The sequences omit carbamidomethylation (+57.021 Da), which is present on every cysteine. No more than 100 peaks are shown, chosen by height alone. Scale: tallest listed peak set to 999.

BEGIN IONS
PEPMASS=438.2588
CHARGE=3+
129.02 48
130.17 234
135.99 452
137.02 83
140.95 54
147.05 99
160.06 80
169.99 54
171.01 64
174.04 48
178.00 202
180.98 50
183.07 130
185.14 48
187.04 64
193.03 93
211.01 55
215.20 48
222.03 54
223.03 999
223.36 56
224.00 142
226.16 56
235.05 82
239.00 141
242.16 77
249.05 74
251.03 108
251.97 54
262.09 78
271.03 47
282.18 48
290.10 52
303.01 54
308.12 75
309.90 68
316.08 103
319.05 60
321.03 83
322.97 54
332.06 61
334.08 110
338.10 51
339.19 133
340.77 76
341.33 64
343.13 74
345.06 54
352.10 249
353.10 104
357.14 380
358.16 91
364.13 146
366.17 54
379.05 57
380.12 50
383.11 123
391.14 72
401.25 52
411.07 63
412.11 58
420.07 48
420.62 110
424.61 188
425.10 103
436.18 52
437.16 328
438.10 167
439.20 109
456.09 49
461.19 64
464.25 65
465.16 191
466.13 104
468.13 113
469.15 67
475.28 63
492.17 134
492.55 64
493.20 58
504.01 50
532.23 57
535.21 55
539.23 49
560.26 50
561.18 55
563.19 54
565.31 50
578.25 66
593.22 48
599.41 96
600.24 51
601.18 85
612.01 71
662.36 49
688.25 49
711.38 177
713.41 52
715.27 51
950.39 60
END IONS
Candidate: SYLTHLIQPLK - 0.99
Modifications: none
Molecular formula: C62H101N15O16
Mass error: -0.4 ppm
Intensity explained: 31%
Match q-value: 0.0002
From protein: Cupin 4 (Tery_3032, Q10ZZ1)
Protein positions: 2-12
Protein's organism: Trichodesmium erythraeum
Neutral mass: 1311.755 Da
Order not fixed by the main ion series: S1-Y2, I7-Q8, P9-L10
Labelled peaks: 129.02 is y1-H2O+, 135.99 is Imm-Y, 147.05 is y1+, 223.03 is a2+, 242.16 is y2-H2O+, 251.03 is b2+, 339.19 is y3-H2O+, 357.14 is y3+, 364.13 is b3+, 424.61 is y7++, 465.16 is b4+, 475.28 is y8++, 711.38 is y6+, 715.27 is b6+

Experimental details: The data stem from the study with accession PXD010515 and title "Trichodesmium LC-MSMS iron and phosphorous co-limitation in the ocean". Organism(s): Trichodesmium erythraeum IMS101. Sample conditions: strain: IMS101. Enzymatic digestion was performed using trypsin. The data come from Orbitrap Fusion. MS2 resolution: low (0.5 m/z tolerance).